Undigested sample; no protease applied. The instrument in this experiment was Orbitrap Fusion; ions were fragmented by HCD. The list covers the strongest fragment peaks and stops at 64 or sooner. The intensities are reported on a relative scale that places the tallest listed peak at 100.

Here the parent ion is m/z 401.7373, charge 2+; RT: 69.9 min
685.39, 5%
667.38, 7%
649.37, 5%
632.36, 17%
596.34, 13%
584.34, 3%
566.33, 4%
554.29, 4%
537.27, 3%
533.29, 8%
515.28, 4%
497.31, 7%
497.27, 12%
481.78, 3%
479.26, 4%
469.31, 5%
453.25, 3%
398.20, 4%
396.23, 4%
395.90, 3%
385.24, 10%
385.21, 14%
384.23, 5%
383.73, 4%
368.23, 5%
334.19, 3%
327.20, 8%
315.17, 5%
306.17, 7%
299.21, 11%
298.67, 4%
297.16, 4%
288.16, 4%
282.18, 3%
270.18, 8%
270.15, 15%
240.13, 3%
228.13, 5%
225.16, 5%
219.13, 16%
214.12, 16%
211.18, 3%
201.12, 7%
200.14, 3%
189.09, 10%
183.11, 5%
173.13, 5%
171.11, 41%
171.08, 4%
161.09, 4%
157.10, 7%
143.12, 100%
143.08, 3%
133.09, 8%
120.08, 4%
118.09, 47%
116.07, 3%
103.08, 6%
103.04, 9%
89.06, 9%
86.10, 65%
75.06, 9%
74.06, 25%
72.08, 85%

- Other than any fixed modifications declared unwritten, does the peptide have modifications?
  Modifications to report: none.

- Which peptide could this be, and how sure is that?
  GIVGGLSTV (prob. 99%)

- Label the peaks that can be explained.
  imm. V = 72.08, imm. T = 74.06, imm. L/I = 86.10, y1 = 118.09, a2 = 143.12, int VG = 157.10, int ST-CO = 161.09, int ST-H2O = 171.08, b2 = 171.11, int ST = 189.09, y2-H2O = 201.12, int VGG = 214.12, y2 = 219.13, int GGL = 228.13, b3 = 270.18, y3-H2O = 288.16, a4 = 299.21, y3 = 306.17, int GGLS = 315.17, b4 = 327.20, b5 = 384.23, a6 = 469.31, b6 = 497.31, y6-H2O = 515.28, y6 = 533.29, b7-H2O = 566.33, b7 = 584.34, y7 = 632.36, b8-H2O = 667.38, b8 = 685.39

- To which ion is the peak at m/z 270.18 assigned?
  The ion b3 accounts for m/z 270.18: the first 3 residues (GIV), charge 1+.

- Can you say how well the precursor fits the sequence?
  +0.5 ppm, based on a calculated m/z of 401.7371.

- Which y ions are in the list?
  y1, y2, y3, y6 and y7.